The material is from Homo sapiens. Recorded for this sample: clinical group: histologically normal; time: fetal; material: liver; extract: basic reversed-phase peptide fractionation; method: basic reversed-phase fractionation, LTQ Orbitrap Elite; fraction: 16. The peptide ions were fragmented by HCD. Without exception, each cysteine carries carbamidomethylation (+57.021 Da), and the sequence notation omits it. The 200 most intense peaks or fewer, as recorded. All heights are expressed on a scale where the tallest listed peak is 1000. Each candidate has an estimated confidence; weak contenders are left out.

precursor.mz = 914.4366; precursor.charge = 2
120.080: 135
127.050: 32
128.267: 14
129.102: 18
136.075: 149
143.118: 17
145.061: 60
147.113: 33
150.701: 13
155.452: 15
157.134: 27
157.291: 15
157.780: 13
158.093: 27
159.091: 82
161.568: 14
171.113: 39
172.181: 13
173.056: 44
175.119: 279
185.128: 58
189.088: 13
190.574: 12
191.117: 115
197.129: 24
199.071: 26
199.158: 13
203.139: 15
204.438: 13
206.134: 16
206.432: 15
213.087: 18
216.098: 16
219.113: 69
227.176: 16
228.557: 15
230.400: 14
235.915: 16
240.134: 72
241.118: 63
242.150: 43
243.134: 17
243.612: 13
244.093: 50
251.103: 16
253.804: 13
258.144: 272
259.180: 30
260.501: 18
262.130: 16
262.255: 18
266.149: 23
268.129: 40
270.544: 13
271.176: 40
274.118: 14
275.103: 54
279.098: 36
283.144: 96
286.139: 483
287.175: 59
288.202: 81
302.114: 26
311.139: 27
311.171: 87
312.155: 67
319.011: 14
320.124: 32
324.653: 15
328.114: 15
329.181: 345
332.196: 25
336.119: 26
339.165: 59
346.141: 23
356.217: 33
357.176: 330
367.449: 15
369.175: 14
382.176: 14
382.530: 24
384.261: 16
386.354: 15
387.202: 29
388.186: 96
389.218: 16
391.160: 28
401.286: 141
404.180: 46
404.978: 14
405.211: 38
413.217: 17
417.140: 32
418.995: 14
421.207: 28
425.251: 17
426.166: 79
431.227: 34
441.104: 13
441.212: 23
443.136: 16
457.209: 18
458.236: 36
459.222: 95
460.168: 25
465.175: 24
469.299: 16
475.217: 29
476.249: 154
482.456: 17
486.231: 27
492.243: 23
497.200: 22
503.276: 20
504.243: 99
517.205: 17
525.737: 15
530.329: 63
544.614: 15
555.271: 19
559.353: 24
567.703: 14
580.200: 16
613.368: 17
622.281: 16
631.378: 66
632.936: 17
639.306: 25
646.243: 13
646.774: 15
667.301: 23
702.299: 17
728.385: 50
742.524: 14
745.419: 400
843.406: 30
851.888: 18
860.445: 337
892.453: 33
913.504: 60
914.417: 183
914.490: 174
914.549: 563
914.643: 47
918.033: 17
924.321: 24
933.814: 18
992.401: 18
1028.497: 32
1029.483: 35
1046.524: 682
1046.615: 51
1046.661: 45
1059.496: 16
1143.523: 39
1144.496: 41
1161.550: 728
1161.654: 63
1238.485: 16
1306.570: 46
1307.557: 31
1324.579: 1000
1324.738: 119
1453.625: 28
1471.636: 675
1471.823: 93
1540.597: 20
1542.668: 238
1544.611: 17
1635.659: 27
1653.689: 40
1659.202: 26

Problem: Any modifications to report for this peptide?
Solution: Yes. Modification(s): deamidation on N1.

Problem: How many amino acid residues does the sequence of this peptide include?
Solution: 15 amino acid residues.

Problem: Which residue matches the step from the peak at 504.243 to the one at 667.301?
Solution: Gap: 163.058 | Match: tyrosine (Y) | Residue mass: 163.063

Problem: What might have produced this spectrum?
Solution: N(+0.98)GLAFYDWDNTELIR - very strong, 99%

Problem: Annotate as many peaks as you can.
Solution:
* 175.12 = y1
* 288.20 = y2
* 401.29 = y3
* 530.33 = y4
* 631.38 = y5
* 745.42 = y6
* 860.45 = y7
* 1046.52 = y8
* 1161.55 = y9
* 173.06 = b2
* 286.14 = b3
* 357.18 = b4
* 504.24 = b5
* 667.30 = b6
* 158.09 = y1-NH3
* 271.18 = y2-NH3
* 384.26 = y3-NH3
* 613.37 = y5-H2O
* 728.39 = y6-NH3
* 268.13 = b3-H2O
* 339.17 = b4-H2O
* 486.23 = b5-H2O
* 145.06 = a2
* 258.14 = a3
* 329.18 = a4
* 476.25 = a5
* 143.12 = internal GL-CO
* 157.13 = internal LA-CO
* 171.11 = internal GL
* 185.13 = internal LA
* 191.12 = internal AF-CO
* 216.10 = internal NT
* 219.11 = internal AF
* 227.18 = internal LI
* 242.15 = internal GLA
* 243.13 = internal EL
* 251.10 = internal YD-CO
* 274.12 = internal DW-CO
* 279.10 = internal YD
* 283.14 = internal FY-CO
* 302.11 = internal DW
* 311.14 = internal FY
* 332.20 = internal LAF
* 356.22 = internal ELI
* 382.18 = internal AFY
* 389.22 = internal GLAF
* 417.14 = internal DWD
* 426.17 = internal FYD
* 460.17 = internal DNTE
* 465.18 = internal YDW
* 497.20 = internal AFYD
* 517.21 = internal WDNT
* 580.20 = internal YDWD
* 120.08 = imm. F
* 136.08 = imm. Y
* 159.09 = imm. W

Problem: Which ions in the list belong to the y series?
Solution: y1, y2, y3, y4, y5, y6, y7, y8 and y9.